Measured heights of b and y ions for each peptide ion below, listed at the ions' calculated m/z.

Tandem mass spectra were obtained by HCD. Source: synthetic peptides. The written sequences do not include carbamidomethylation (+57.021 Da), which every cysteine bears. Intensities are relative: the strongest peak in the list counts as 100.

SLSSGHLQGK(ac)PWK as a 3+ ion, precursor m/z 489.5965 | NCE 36
* '147.113','29' y1
* '201.123','28' b2
* '333.192','27' y2
* '430.245','100' y3
* '518.290','22' y8(2+)
* '546.801','8' y9(2+)
* '590.317','8' y10(2+)
* '600.350','7' y4
* '633.833','35' y11(2+)
* '657.372','27' y5
* '785.430','25' y6
* '898.515','37' y7
* '1035.573','3' y8
* '1092.595','4' y9

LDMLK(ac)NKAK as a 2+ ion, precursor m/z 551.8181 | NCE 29
* '147.113','64' y1
* '218.150','18' y2
* '229.118','38' b2
* '346.245','5' y3
* '360.159','28' b3
* '372.242','6' y6(2+)
* '437.763','100' y7(2+)
* '460.288','25' y4
* '495.276','58' y8(2+)
* '630.393','56' y5
* '643.348','8' b5
* '743.477','45' y6
* '874.518','48' y7
* '956.523','9' b8
* '989.545','34' y8

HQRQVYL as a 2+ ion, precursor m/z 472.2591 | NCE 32
* '132.102','13' y1
* '266.125','12' b2
* '275.646','52' b4(2+)
* '295.165','24' y2
* '325.180','100' b5(2+)
* '406.712','38' b6(2+)
* '422.226','5' b3
* '522.292','4' y4
* '550.284','19' b4
* '649.353','48' b5
* '678.393','29' y5
* '806.452','75' y6
* '812.416','11' b6

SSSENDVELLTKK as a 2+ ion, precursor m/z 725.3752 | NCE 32
* '147.113','27' y1
* '175.071','47' b2
* '262.103','9' b3
* '275.208','38' y2
* '376.255','78' y3
* '391.146','11' b4
* '415.771','2' y7(2+)
* '473.284','2' y8(2+)
* '489.340','48' y4
* '505.189','5' b5
* '530.306','23' y9(2+)
* '594.827','16' y10(2+)
* '602.424','49' y5
* '620.216','17' b6
* '638.343','72' y11(2+)
* '681.859','31' y12(2+)
* '719.284','5' b7
* '731.466','81' y6
* '830.535','69' y7
* '848.327','6' b8
* '945.562','63' y8
* '961.411','5' b9
* '1059.604','100' y9
* '1175.543','2' b11
* '1188.647','30' y10
* '1275.679','39' y11
* '1362.711','2' y12

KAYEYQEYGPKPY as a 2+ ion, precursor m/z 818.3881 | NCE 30
* '200.139','7' b2
* '279.134','100' y2
* '363.203','7' b3
* '407.229','4' y3
* '492.245','7' b4
* '504.282','6' y4
* '561.303','13' y5
* '637.290','2' y10(2+)
* '655.309','7' b5
* '679.325','2' b11(2+)
* '718.822','1' y11(2+)
* '724.366','11' y6
* '727.851','8' b12(2+)
* '783.367','7' b6
* '853.409','6' y7
* '912.410','13' b7
* '981.468','6' y8
* '1075.473','15' b8
* '1132.495','19' b9
* '1144.531','12' y9
* '1229.547','2' b10
* '1273.573','7' y10
* '1357.642','13' b11
* '1436.637','9' y11
* '1507.674','6' y12

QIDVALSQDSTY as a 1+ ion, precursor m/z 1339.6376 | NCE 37
* '182.081','6' y1
* '242.150','43' b2
* '283.129','12' y2
* '357.177','100' b3
* '456.245','34' b4
* '527.282','28' b5
* '640.366','3' b6

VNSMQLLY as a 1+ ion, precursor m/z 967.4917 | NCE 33
* '182.081','8' y1
* '214.119','43' b2
* '295.165','11' y2
* '301.151','100' b3
* '432.191','24' b4
* '560.250','42' b5
* '673.334','61' b6

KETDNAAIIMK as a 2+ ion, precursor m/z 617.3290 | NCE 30
* '147.113','67' y1
* '258.145','10' b2
* '278.153','100' y2
* '365.672','7' b7(2+)
* '391.237','69' y3
* '504.321','16' y4
* '575.359','19' y5
* '646.396','33' y6
* '659.299','8' b6
* '730.337','43' b7
* '843.421','70' b8
* '956.505','47' b9
* '1087.545','14' b10

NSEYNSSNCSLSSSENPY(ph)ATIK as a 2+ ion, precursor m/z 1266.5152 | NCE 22
* '147.113','4' y1
* '260.197','9' y2
* '331.125','6' b3
* '361.245','21' y3
* '432.282','15' y4
* '494.188','8' b4
* '608.231','12' b5
* '695.263','9' b6
* '772.364','100' y6
* '782.295','7' b7
* '886.407','36' y7
* '896.338','10' b8
* '962.903','5' y17(2+)
* '1015.450','11' y8
* '1019.925','17' y18(2+)
* '1056.369','14' b9
* '1101.456','39' y19(2+)
* '1102.482','26' y9
* '1165.978','14' y20(2+)
* '1189.514','24' y10
* '1209.494','9' y21(2+)
* '1256.485','30' b11
* '1276.546','61' y11
* '1343.517','13' b12
* '1389.630','9' y12
* '1430.549','6' b13
* '1476.662','13' y13
* '1636.692','5' y14
* '1646.624','6' b15
* '1760.666','11' b16